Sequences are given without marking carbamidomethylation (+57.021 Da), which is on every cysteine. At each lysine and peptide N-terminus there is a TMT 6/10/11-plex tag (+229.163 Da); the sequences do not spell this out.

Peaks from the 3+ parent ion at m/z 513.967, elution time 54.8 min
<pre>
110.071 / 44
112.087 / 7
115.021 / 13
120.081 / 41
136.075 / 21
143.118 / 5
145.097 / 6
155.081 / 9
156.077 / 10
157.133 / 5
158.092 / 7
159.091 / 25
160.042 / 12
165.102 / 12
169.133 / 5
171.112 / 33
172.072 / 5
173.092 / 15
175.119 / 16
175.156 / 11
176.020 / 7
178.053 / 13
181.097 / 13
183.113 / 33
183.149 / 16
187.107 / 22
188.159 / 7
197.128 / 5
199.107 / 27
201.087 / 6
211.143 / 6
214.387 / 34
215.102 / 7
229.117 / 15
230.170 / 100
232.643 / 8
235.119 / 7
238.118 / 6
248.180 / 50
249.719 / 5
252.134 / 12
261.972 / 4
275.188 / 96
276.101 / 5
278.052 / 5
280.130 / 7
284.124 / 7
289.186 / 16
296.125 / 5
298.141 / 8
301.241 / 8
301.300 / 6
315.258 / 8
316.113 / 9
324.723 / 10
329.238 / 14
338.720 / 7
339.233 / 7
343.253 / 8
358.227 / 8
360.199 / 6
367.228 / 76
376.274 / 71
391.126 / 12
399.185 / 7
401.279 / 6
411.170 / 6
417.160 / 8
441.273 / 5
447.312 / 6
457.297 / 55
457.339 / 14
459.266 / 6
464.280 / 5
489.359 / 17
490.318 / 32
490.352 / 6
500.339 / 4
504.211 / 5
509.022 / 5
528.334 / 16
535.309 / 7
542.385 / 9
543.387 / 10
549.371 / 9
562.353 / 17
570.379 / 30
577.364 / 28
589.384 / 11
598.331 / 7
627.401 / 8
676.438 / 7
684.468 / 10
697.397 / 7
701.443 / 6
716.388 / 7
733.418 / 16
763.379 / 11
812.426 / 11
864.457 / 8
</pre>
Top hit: HPLVMGNWK
Confidence in the match: near certain
Modified residues: only the fixed ones
Chemical formula: C66[13C]8H116N16[15N]2O15S
Matched intensity: 30%
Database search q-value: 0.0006
Neutral mass: 1538.879 Da
Peak assignments: 110.071 Imm-H | 159.091 Imm-W | 230.170 whole tag | 232.643 b2 2+ | 289.186 b3 2+ | 338.720 b4 2+ | 339.233 a1 | 367.228 b1 | 376.274 y1 | 464.280 b2 | 549.371 a3 | 562.353 y2 | 577.364 b3 | 676.438 b4 | 716.388 y4-NH3 | 733.418 y4 | 864.457 y5

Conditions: The peptides result from digestion with trypsin.